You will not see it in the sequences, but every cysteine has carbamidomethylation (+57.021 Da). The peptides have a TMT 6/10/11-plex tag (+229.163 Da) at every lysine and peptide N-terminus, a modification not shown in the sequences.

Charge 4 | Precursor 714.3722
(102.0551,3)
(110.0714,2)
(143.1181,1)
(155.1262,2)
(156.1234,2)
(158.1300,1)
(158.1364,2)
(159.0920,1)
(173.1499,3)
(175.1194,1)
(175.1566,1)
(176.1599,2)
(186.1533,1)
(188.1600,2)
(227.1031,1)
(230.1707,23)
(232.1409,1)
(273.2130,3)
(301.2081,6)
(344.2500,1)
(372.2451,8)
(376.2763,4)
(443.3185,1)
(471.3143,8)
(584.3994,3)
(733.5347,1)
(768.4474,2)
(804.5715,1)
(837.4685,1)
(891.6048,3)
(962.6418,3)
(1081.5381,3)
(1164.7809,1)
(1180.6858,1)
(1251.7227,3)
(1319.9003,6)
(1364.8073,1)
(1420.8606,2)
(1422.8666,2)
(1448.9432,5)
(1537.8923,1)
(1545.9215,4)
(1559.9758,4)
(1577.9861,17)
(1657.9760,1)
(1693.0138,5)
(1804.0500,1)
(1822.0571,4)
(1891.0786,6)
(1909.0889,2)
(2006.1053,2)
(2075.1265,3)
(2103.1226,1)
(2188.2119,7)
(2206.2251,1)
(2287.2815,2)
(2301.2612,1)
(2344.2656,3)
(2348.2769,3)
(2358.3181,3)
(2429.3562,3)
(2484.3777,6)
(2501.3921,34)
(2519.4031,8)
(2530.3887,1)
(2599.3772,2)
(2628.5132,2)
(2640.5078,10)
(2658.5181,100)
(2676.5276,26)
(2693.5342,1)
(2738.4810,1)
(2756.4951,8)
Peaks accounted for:
m/z 376.2763: y1
m/z 733.5347: y2
m/z 804.5715: y3
m/z 891.6048: y4
m/z 962.6418: y5
m/z 1319.9003: y6
m/z 1448.9432: y7
m/z 1577.9861: y8
m/z 1693.0138: y9
m/z 1822.0571: y10
m/z 301.2081: b1
m/z 372.2451: b2
m/z 471.3143: b3
m/z 584.3994: b4
m/z 1559.9758: y8-H2O
m/z 1804.0500: y10-H2O
m/z 1891.0786: y11-H3PO4
m/z 2006.1053: y12-H3PO4
m/z 768.4474: b6-H3PO4
m/z 273.2130: a1
m/z 344.2500: a2
m/z 443.3185: a3
m/z 102.0551: immonium E
m/z 230.1707: cleaved tag
Leading candidate: AAVLS[Phospho]DS[Phospho]EDEEKASAKK (0.99)
Modified residues: phosphorylation on S5 and phosphorylation on S7; Formula: C105[13C]16H206N24[15N]4O45P2; Theoretical neutral mass: 2853.4585 Da; Precursor error: +0.4 ppm; Share of listed intensity explained: 30%; Cleavages seen: 14 of 16; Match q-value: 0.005; Protein: Protein IWS1 homolog (IWS1, Q96ST2); Protein positions: 394-410; Taxon: Homo sapiens; Stretches of unproven order: S5-S7

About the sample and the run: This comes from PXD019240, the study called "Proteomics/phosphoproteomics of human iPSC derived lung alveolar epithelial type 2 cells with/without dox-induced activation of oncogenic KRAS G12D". Material from Homo sapiens was analysed. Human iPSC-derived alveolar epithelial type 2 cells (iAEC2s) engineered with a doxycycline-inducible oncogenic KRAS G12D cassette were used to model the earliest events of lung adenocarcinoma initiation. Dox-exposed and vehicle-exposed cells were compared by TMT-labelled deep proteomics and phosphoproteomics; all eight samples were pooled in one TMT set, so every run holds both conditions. Digestion protease: trypsin. Analysis was carried out on Q Exactive HF-X. Fragment m/z values are singly charged equivalents where a charge could be assigned, and as recorded otherwise.